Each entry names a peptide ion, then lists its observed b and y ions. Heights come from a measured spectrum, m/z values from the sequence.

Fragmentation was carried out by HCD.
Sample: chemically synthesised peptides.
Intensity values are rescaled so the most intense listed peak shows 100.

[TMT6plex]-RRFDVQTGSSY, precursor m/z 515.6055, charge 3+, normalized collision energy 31
182.0812 100 y1
269.1132 45 y2
271.6898 2 b2^2+
345.2241 1 b3^2+
356.1452 1 y3
386.2713 1 b1
402.7375 61 b4^2+
452.2717 6 b5^2+
516.3010 25 b6^2+
566.8249 12 b7^2+
595.3356 72 b8^2+
638.8516 80 b9^2+
682.3676 55 b10^2+
804.4678 3 b4

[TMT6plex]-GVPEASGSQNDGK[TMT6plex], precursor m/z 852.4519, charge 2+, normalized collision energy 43
287.1917 100 b1
376.2757 8 y1
386.2601 58 b2
433.2972 66 y2
483.3128 2 b3
548.3242 7 y3
612.3555 14 b4
662.3671 7 y4
683.3926 4 b5
770.4246 3 b6
790.4257 3 y5
827.4460 2 b7
877.4577 3 y6
914.4781 1 b8
934.4791 5 y7
1021.5112 4 y8
1042.5366 1 b9
1092.5483 3 y9
1271.6066 2 b11
1318.6437 6 y11

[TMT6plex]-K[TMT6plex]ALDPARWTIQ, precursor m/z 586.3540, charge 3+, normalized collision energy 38
147.0764 9 y1
260.1605 3 y2
294.2177 5 b1^2+
329.7362 7 b2^2+
386.2783 8 b3^2+
443.7917 100 b4^2+
492.3181 1 b5^2+
527.8367 3 b6^2+
587.4281 1 b1
749.4507 2 b9^2+
871.4785 36 y7
886.5762 4 b4
986.5054 1 y8
1170.6266 1 y10

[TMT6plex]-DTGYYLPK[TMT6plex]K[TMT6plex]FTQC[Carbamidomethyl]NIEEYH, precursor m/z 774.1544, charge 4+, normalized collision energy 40
156.0768 100 y1
319.1401 14 y2
345.1971 14 b1
446.2448 3 b2
448.1827 3 y3
503.2663 8 b3
577.2253 2 y4
585.3534 3 b9^3+
634.3762 2 b10^3+
666.3297 17 b4
668.0587 3 b11^3+
698.8975 3 b8^2+
710.7449 7 b12^3+
764.0885 5 b13^3+
802.1028 28 b14^3+
829.3929 16 b5
839.7975 3 b15^3+
877.5264 2 b9^2+
882.8116 7 b16^3+
883.4576 4 y17^3+
925.8259 4 b17^3+
942.4770 10 b6

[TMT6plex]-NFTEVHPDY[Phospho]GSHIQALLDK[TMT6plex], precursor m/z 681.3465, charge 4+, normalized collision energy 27
376.2757 28 y1
458.7869 9 y6^2+
479.2532 47 b6^2+
491.3027 44 y2
565.2452 18 b12^3+
585.2931 5 b8^2+
589.2957 18 y13^3+
602.9398 10 b13^3+
604.3867 56 y3
634.9819 15 y14^3+
645.6260 62 b14^3+
668.0048 15 y15^3+
669.3051 100 b15^3+
706.9998 68 b16^3+
717.4708 28 y4
721.3718 22 b4
744.7015 22 y17^3+
783.0367 10 b18^3+
788.5079 27 y5
820.4402 32 b5
847.3641 24 b12^2+
883.4398 47 y13^2+
903.9061 9 b13^2+
916.5665 11 y6
957.4991 10 b6

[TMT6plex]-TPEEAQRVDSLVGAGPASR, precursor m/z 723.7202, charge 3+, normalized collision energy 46
175.1190 100 y1
331.2179 68 b1
430.2408 16 y4
487.2623 13 y5
521.2800 14 b7^2+
557.3132 38 b3
558.2994 14 y6
615.3209 54 y7
628.3276 34 b9^2+
671.8436 26 b10^2+
686.3558 61 b4
728.3857 19 b11^2+
742.4024 15 y15^2+
757.3929 25 b5
806.4306 18 b13^2+
806.9237 24 y16^2+
827.4734 15 y9
914.5054 56 y10
1128.6007 23 y12

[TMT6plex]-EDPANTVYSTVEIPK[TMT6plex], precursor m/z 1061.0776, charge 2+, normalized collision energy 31
359.2128 7 b1
376.2757 5 y1
473.3285 100 y2
474.2397 69 b2
571.2925 1 b3
586.4125 13 y3
642.3297 4 b4
715.4551 8 y4
756.3726 6 b5
814.5236 3 y5
857.4202 6 b6
956.4886 11 b7
1002.6033 5 y7
1119.5520 5 b8
1165.6666 5 y8
1206.5840 2 b9
1264.7350 1 y9
1307.6317 2 b10
1365.7827 1 y10
1406.7001 2 b11
1535.7427 4 b12
1647.9155 2 y13
1648.8268 4 b13

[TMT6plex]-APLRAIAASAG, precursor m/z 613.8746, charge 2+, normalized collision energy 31
147.0764 14 y2
234.1084 16 y3
301.2073 82 b1
305.1456 5 y4
369.7448 4 b5^2+
376.1827 3 y5
398.2601 3 b2
426.2869 12 b6^2+
461.8054 18 b7^2+
497.3240 39 b8^2+
540.8400 93 b9^2+
576.3585 100 b10^2+
667.4453 4 b4
851.5665 3 b6
922.6036 7 b7
926.5418 93 y10
993.6407 11 b8
1080.6727 6 b9

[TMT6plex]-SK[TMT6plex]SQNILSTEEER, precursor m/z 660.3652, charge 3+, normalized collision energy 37
175.1190 52 y1
304.1616 58 y2
317.2022 6 b1
337.7337 6 b2^2+
381.2497 6 b3^2+
433.2041 15 y3
445.2790 26 b4^2+
502.3005 100 b5^2+
558.8425 57 b6^2+
562.2467 5 y4
615.3845 35 b7^2+
658.9006 19 b8^2+
663.2944 8 y5
674.4601 2 b2
709.4244 7 b9^2+
750.3264 35 y6
761.4922 2 b3
773.9457 14 b10^2+
831.9467 4 y12^2+
838.4670 16 b11^2+
863.4105 38 y7
902.9883 19 b12^2+
976.4946 9 y8
1003.5937 7 b5
1090.5375 10 y9
1116.6777 3 b6
1218.5961 2 y10
1229.7618 2 b7
1305.6281 5 y11

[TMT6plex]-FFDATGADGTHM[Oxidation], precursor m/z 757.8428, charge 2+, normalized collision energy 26
166.0532 7 y1
303.1122 52 y2
377.2386 12 b1
404.1598 6 y3
461.1813 45 y4
524.3070 7 b2
576.2083 10 y5
639.3340 58 b3
647.2454 3 y6
675.3198 100 b11^2+
704.2668 3 y7
710.3711 13 b4
805.3145 5 y8
811.4188 17 b5
868.4402 11 b6
876.3516 29 y9
939.4774 21 b7
991.3785 5 y10
1054.5043 98 b8
1111.5258 24 b9
1138.4470 8 y11
1212.5735 91 b10
1349.6323 4 b11